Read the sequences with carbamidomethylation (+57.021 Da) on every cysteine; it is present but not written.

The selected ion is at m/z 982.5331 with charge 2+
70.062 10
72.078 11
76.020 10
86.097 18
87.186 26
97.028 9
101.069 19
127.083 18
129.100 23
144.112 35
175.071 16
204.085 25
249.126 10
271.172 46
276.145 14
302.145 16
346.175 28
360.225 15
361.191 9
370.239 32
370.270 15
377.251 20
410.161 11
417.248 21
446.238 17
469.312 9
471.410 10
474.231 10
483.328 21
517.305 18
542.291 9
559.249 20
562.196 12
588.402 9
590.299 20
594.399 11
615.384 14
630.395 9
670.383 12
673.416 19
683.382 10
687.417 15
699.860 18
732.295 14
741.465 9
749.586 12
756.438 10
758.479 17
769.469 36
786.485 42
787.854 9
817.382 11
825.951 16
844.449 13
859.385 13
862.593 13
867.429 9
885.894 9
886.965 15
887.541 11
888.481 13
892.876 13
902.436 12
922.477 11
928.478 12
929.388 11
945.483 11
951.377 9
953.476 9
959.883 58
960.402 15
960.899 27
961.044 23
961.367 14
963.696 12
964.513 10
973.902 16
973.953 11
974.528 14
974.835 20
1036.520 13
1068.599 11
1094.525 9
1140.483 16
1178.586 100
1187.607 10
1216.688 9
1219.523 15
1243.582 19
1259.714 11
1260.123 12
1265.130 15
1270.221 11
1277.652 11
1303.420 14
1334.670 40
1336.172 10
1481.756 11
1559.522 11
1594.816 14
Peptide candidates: {"K(carb)VVLFGVPGAFTPTCSLK": 0.40, "anything else": 0.60}
Observed mass: 1963.052 Da
Interpreted peaks: 953.476: y_8, 1178.586: y_11, 1277.652: y_12, 1334.670: y_13, 1481.756: y_14, 1594.816: y_15, 271.172: b_2, 370.239: b_3, 483.328: b_4, 630.395: b_5, 687.417: b_6, 786.485: b_7, 1259.714: b_12, 129.100: y_1-H2O, 590.299: y_5-H2O, 888.481: y_17-NH3^2, 670.383: b_6-NH3, 769.469: b_7-NH3, 144.112: a_1, 346.175: internal FTP, 360.225: internal VLF, 417.248: internal VLFG, 474.231: internal PGAFT, 559.249: internal PTCSL, 72.078: V immonium, 86.097: L/I immonium

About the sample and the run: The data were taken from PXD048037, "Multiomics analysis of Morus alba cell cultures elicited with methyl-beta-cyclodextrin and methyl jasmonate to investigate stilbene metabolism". The material is from Morus alba. Morus alba cell suspension cultures were elicited with methyl-beta-cyclodextrin plus methyl jasmonate to study stilbene biosynthesis. Elicited and control cultures were sampled over a time course, and label-free proteomics was run at 24, 48 and 72 hours alongside RNA-seq used to reannotate the genome. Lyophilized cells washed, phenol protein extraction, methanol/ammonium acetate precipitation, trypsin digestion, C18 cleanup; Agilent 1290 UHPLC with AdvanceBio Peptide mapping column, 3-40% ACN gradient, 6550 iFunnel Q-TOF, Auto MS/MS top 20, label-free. Conditions of this sample: material: suspension culture cells; extract: total protein, phenol extraction, tryptic digest. Proteins were cut into peptides with trypsin. The spectra come from 6550 iFunnel Q-TOF LC/MS, and fragmentation was by CID.